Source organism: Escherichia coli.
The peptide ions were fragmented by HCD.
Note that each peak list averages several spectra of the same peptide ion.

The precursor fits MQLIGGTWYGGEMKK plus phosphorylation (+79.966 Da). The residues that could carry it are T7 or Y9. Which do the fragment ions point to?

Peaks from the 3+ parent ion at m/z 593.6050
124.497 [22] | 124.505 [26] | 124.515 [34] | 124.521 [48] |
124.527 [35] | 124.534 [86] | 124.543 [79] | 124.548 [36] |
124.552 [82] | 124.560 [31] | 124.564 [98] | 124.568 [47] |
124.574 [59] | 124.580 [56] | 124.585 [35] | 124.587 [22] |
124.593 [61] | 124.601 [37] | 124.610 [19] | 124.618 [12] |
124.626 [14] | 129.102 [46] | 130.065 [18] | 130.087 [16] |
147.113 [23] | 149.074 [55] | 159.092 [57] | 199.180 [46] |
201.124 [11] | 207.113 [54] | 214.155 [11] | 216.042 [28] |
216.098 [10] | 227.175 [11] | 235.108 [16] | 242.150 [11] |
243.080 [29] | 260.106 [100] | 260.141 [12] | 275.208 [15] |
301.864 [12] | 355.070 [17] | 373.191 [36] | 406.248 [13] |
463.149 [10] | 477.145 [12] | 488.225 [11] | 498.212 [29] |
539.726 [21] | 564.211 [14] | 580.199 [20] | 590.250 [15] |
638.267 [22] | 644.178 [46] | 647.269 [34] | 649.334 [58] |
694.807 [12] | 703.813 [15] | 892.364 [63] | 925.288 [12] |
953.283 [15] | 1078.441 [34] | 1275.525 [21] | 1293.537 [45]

There is a fit between y_8²⁺ at 539.726, y_7 at 892.364 and y_8 at 1078.441 and Y9, and none between y_8²⁺ at 539.726, y_7 at 892.364 and y_8 at 1078.441 and T7. The residue carrying it is Y9: MQLIGGTWY[Phospho]GGEMKK.

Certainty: 0.99
What each peak is: 260.106 = b_2, 892.364 = y_7, 649.334 = y_6, 159.092 = imm W, 129.102 = y_1-H2O, 1293.537 = y_11, 373.191 = b_3, 647.269 = y_11²⁺, 1078.441 = y_8, 243.080 = b_2-NH3, 216.042 = imm Y(ph), 147.113 = y_1, 638.267 = y_11-H2O²⁺, 539.726 = y_8²⁺, 1275.525 = y_11-H2O, 130.087 = y_1-NH3, 275.208 = y_2, 590.250 = y_9²⁺, 703.813 = y_12²⁺, 406.248 = y_3, 694.807 = y_12-H2O²⁺, 216.098 = GGT internal